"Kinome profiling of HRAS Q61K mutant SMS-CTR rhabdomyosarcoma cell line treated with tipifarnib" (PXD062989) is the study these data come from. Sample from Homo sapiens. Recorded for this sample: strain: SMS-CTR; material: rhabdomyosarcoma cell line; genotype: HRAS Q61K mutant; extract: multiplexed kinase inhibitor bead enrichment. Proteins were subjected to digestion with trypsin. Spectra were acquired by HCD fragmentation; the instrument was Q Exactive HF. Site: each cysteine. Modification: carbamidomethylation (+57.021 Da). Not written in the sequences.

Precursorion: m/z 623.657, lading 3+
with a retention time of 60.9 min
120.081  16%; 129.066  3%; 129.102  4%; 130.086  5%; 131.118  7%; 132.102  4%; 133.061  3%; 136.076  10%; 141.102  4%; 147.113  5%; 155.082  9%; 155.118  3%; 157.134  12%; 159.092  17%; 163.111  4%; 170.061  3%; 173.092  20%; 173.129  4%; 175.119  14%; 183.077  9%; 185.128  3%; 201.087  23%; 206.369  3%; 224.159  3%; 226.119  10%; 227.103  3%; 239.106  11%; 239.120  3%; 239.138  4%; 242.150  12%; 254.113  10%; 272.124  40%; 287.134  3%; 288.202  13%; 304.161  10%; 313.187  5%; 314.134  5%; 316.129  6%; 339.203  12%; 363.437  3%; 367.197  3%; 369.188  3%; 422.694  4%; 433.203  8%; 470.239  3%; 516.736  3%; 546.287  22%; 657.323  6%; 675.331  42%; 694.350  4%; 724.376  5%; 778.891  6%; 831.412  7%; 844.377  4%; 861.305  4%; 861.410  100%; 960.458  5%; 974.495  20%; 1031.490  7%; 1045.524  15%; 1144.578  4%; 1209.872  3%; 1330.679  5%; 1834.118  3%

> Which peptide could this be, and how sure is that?
LQAPESVLAEHYQDLR (confidence 0.99)

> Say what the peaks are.
136.076 is Y immonium, 175.119 is y1, 242.150 is b2, 288.202 is y2, 313.187 is b3, 657.323 is y11-NH3 2+, 694.350 is y5, 778.891 is y13 2+, 831.412 is y6, 960.458 is y7, 1031.490 is y8, 1144.578 is y9, 1330.679 is y11